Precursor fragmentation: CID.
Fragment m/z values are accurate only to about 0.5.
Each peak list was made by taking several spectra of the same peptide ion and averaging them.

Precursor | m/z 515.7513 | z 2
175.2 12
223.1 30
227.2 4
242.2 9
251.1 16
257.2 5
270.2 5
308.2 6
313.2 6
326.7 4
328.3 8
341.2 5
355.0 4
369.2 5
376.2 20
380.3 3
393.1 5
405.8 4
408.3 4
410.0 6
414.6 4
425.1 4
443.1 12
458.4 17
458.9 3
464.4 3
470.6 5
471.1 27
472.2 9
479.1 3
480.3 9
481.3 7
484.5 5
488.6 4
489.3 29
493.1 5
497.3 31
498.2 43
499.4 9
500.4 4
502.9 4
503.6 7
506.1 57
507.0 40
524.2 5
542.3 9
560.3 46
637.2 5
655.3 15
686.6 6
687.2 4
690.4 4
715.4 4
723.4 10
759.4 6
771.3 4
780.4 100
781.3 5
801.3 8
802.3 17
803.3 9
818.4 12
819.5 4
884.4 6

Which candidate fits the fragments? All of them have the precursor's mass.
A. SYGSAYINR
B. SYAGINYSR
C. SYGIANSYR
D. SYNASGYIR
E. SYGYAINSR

Choose E, SYGYAINSR.

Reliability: secure, 99%
Annotation: 175.2 (y1); 376.2 (y3); 489.3 (y4); 560.3 (y5); 723.4 (y6); 780.4 (y7); 251.1 (b2); 308.2 (b3); 471.1 (b4); 655.3 (b6); 524.2 (b5-H2O); 223.1 (a2); 542.3 (b5 or y5-H2O); 472.2 (b4 isotope); 781.3 (y7 isotope)